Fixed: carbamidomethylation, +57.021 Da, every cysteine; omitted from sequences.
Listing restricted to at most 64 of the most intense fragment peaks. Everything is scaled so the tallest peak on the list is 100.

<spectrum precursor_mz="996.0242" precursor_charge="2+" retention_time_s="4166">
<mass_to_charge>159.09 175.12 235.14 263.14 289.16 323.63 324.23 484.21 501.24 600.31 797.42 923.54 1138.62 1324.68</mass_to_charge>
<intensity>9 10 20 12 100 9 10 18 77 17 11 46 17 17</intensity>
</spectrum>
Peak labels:
175.12 y1 +R
289.16 y2 +N
501.24 y4 +PD
600.31 y5 +V
923.54 y8 +PLL
1138.62 y10 +SQ
1324.68 y11 +W
263.14 b2 +VY
484.21 y4-NH3
235.14 a2
324.23 int(PLL)
159.09 imm W
Candidate peptides:
* VYIGSFWSQPLLVPDNR	very high
Modified residues: none
Chemical formula: C94H139N23O25
Intensity explained: 94%
Bonds covered: 8 of 16
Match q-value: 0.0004
Protein match: EH domain-containing protein 2 (EHD2, Q9NZN4)
Protein positions: 252-268
Protein's organism: Homo sapiens
Measured neutral mass: 1990.034 Da
Order taken from the database: V1-Y2, I3-F6, S8-Q9, P10-L12, P14-D15

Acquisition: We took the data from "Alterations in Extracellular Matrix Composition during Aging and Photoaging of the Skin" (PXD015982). Organism of origin: Homo sapiens. The study examines how intrinsic aging and photoaging change the proteomic composition of the human dermal extracellular matrix. Skin from six donors in two groups (likely young and aged) was sampled at the hip, the inner arm (sun-protected) and the forearm (sun-exposed). Each sample was split into sequential cellular, soluble ECM and insoluble ECM fractions, which were analysed separately. Protein digestion was performed with trypsin. MS/MS acquired on LTQ Orbitrap Velos.